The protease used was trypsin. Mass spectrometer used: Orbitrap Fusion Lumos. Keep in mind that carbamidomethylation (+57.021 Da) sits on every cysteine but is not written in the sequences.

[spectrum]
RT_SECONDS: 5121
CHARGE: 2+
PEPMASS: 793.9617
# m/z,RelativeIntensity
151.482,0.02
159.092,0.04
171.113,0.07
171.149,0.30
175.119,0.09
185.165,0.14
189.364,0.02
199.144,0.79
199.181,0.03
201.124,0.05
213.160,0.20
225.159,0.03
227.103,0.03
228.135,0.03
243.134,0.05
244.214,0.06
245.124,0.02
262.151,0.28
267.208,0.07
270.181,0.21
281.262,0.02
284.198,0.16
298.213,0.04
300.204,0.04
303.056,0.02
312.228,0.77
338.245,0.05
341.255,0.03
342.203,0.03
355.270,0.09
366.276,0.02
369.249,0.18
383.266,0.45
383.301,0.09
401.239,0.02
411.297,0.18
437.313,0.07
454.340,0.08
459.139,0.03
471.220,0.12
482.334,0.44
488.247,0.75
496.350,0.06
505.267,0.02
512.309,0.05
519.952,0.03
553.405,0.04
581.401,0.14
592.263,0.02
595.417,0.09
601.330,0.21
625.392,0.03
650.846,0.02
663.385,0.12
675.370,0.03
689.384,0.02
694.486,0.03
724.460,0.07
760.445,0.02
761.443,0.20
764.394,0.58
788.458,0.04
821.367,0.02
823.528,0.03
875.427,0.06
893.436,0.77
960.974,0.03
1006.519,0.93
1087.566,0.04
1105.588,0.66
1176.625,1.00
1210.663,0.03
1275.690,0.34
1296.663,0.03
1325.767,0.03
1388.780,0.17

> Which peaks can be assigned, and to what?
175.119 y1
262.151 y2
488.247 y4
601.330 y5
764.394 y6
893.436 y7
1006.519 y8
1105.588 y9
1176.625 y10
1275.690 y11
1388.780 y12
199.144 b2
312.228 b3
411.297 b4
482.334 b5
581.401 b6
694.486 b7
823.528 b8
1325.767 b12
245.124 y2-NH3
471.220 y4-NH3
875.427 y7-H2O
171.149 a2
383.301 a4
454.340 a5
553.405 a6
171.113 internal-VA
185.165 internal-VL-CO
213.160 internal-VL
227.103 internal-PE
243.134 internal-LE
270.181 internal-VAV
284.198 internal-LVA
342.203 internal-VLE
383.266 internal-VLVA
505.267 internal-VLEY

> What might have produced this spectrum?
VVLVAVLEYIPESR
Confidence in the match: 0.99
Other candidates: none

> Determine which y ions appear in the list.
y1, y2, y4, y5, y6, y7, y8, y9, y10, y11 and y12.

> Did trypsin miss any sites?
Zero missed sites.

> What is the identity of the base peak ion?
mz=1176.625; ion=y10; description=the last 10 residues (AVLEYIPESR), charge 1+

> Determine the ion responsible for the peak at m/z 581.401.
mz=581.401; ion=b6; description=the first 6 residues (VVLVAV), charge 1+